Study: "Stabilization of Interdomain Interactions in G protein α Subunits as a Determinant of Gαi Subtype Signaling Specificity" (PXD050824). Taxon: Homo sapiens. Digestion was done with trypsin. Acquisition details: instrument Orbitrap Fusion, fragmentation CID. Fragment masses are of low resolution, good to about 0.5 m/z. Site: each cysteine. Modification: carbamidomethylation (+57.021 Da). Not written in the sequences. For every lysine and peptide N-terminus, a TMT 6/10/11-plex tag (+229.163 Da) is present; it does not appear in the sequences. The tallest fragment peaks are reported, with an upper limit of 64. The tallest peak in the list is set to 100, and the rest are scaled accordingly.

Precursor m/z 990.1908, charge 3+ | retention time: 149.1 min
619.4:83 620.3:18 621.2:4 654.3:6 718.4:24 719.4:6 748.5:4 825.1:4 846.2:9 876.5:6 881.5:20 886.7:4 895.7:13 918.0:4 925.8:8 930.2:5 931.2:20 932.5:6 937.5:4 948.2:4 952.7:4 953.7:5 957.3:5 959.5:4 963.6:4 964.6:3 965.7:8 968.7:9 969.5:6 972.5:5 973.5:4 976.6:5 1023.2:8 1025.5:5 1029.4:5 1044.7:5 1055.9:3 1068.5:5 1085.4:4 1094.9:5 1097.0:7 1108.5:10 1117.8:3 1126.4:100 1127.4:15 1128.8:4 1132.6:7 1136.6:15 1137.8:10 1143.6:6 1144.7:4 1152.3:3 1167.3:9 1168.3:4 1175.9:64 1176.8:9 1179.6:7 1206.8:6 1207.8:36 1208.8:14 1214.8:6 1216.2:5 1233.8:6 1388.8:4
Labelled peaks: {"y5": 619.4, "y6": 718.4, "y7": 881.5, "y9": 1108.5, "y10": 1179.6, "b4": 748.5, "b5": 876.5, "b7": 1136.6, "b8": 1207.8, "b12^2+": 846.2, "b13^2+": 895.7, "b14^2+": 931.2, "b16^2+": 1044.7, "b17^2+": 1126.4, "b18^2+": 1175.9, "y5 iso1": 620.3, "y6 iso1": 719.4, "b7 iso1": 1137.8, "b8 iso1": 1208.8}
Possible peptides:
1. YNQIQLFAPAEWVALNYVPFAER (confidence 90%)
PTMs: only the fixed ones
Chemical formula: C139[13C]4H207N32[15N]O36
Theoretical neutral mass: 2967.5486 Da
Cleavages seen: 10 of 22
From protein: Protein MON2 homolog (MON2, Q7Z3U7)
Species: Homo sapiens
Observed mass: 2967.551 Da